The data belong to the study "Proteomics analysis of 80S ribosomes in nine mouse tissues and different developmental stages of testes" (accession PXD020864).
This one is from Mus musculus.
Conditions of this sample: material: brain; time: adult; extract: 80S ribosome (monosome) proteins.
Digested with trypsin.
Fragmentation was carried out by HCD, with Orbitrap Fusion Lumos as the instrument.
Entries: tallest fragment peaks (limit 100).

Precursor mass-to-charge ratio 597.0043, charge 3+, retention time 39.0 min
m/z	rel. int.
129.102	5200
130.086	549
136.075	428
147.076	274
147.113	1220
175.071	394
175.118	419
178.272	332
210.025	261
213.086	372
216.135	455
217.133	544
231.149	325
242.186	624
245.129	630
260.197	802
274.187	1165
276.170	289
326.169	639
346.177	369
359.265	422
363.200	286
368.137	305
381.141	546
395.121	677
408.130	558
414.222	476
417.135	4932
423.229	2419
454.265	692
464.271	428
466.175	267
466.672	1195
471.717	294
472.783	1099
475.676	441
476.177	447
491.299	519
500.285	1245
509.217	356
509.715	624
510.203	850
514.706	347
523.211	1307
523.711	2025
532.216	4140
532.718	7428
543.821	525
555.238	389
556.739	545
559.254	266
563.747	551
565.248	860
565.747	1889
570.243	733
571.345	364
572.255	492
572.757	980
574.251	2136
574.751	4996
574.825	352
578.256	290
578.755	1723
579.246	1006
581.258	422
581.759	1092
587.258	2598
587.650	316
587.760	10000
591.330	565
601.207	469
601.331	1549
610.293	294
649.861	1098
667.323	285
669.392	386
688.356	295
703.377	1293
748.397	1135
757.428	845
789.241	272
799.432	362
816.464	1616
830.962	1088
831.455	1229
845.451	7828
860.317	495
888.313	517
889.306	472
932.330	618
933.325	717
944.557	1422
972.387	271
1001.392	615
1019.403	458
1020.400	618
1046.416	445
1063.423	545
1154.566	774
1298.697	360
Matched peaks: y1 +R at 175.118, y2 +V at 274.187, y4 +PE at 500.285, y5 +T at 601.331, y6 +F at 748.397, y7 +P at 845.451, y7++ at 423.229, y9++ +LK at 543.821, y11 +PD at 1298.697, y11++ at 649.861, y13++ +SK at 757.428, y14++ +F at 830.962, b2 +KF at 276.170, b3 +S at 363.200, b4 +K at 491.299, b6 +PD at 703.377, b7 +L at 816.464, b8 +K at 944.557, b8++ at 472.783, y7-H2O++ at 414.222, b3-NH3 at 346.177, b7-NH3 at 799.432, b8-NH3++ at 464.271, parent-NH3+++ at 591.330, internal PDL at 326.169, internal KPDL at 454.265
Proposed peptide: KFSKPDLKPFTPEVR
Estimated confidence: confident, 99%
PTMs: none
Elemental formula: C84H133N21O22
Calculated monoisotopic mass: 1787.9934 Da
From protein: Microtubule-associated protein 1A (Map1a, Q9QYR6)
Location: 458-472
Organism: Mus musculus